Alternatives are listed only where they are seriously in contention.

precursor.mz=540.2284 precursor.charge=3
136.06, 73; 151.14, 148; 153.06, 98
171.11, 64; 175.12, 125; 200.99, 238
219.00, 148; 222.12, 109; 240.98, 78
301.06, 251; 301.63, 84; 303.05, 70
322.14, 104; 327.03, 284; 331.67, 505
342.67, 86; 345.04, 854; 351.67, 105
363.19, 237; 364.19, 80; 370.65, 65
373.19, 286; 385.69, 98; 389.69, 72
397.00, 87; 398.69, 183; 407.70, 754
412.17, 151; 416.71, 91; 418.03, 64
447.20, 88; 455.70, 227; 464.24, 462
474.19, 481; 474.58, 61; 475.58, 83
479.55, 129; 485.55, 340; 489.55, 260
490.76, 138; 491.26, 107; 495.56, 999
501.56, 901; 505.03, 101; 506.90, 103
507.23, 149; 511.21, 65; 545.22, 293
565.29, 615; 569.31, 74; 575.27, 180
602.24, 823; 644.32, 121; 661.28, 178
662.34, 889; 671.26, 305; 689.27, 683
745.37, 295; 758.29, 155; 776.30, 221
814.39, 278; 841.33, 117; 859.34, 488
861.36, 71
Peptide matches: {"RDSDAGSST(+79.97)PTTSTR": "98%"}
Chemical formula: C58H100N21O31P
Monoisotopic mass: 1617.6632 Da
Mass error: +0.1 ppm
Cleavages seen: 10 of 14
Protein match: SWI/SNF-related matrix-associated actin-dependent regulator of chromatin subfamily A member 4 (SMARCA4, P51532)
Position in protein: 1415-1429
Protein's organism: Homo sapiens
Precursor neutral mass: 1617.663 Da
Order not fixed by the main ion series: R1-D4, S13-T14
Fragment matches: 662.34 y6, 602.24 b6, 689.27 b7, 565.29 y5, 331.67 y6²⁺, 859.34 b9-H3PO4, 474.19 b4, 464.24 y4, 671.26 b7-H2O, 745.37 y7-H3PO4, 545.22 b5, 373.19 y7-H3PO4²⁺, 363.19 y3, 776.30 b8, 661.28 a7, 758.29 b8-H2O, 175.12 y1, 644.32 y6-H2O, 416.71 y8-H3PO4²⁺, 301.63 b6²⁺

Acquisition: Sample source (organism): Homo sapiens. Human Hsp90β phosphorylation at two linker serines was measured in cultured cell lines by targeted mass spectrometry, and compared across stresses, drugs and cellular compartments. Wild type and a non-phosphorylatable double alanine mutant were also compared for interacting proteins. Instrument of acquisition: Orbitrap Fusion.